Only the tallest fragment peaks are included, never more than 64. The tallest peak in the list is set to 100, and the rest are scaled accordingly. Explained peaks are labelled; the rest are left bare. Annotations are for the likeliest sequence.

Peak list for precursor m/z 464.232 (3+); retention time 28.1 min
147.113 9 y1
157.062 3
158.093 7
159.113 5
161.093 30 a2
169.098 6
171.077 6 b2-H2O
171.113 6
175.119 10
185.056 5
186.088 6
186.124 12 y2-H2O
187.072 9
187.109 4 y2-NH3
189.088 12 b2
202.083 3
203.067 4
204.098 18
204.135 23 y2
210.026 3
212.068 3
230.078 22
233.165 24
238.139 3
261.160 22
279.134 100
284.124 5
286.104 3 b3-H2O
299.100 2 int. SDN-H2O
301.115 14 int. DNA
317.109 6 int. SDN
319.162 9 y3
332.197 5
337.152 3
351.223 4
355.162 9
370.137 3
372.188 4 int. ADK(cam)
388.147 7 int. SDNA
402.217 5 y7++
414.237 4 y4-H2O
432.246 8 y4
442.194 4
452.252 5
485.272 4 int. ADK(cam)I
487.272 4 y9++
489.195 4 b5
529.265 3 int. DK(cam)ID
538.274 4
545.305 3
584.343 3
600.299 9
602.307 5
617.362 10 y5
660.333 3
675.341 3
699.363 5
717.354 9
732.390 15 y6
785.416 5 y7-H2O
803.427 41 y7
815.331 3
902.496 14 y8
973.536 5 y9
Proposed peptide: TSDNAVADK(cam)IDGK 0.90
Modifications: carbamidomethylation on K9
Explained intensity: 43%
Backbone bonds with an ion: 10 of 12
From protein: Flagellar associated protein (CHLRE_02g081050v5, A0A2K3E0J7)
Protein's organism: Chlamydomonas reinhardtii
Observed mass: 1389.674 Da
Residues the ladder does not order: T1-S2, D3-N4

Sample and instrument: Material from Chlamydomonas reinhardtii was analysed. enzyme=trypsin. Spectrometer: Orbitrap Exploris 480.